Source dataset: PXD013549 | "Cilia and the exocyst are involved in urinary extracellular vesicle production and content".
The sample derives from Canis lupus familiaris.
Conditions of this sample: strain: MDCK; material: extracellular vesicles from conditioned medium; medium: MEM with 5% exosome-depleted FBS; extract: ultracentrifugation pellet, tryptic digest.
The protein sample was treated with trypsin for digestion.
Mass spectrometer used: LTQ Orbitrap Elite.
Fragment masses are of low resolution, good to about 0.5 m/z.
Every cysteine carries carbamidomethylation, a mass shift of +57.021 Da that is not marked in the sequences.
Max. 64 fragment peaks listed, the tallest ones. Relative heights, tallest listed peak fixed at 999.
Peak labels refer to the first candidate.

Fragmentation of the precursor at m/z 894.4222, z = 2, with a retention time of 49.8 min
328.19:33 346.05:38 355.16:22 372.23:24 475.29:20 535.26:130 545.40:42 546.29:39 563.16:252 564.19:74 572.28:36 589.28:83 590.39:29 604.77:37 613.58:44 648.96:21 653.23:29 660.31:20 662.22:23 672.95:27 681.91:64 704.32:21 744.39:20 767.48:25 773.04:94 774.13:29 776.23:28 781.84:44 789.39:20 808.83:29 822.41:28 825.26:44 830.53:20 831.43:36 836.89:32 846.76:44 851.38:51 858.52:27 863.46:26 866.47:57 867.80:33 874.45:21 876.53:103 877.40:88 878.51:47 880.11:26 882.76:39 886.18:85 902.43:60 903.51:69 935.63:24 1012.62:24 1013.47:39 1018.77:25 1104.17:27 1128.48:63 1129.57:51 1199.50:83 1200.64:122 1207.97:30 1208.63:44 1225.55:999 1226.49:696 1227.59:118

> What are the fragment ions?
1225.55 is y12, 1226.49 is y12 M+1, 563.16 is b5, 535.26 is a5, 886.18 is p-NH3²⁺, 1199.50 is b11, 589.28 is y6, 564.19 is b5 M+1, 1128.48 is y11, 902.43 is y9, 1129.57 is y11 M+1, 1013.47 is y10-H2O, 572.28 is y6-NH3, 590.39 is y6 M+1, 355.16 is b3, 704.32 is y7, 660.31 is b6

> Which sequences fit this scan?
{"PEQAHPPEPTDSANAAR": 0.99}

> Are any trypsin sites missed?
No, none.

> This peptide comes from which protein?
A kinase-anchoring proteins AKAP-5 and AKAP-12 calmodulin (CaM)-binding domain-containing protein (A0A8C0MW20), residues 341 to 357 (not unique: other genes encoding it, 4).

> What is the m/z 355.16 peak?
The peak at m/z 355.16 is the ion b3, which here means the first 3 residues (PEQ), charge 1+.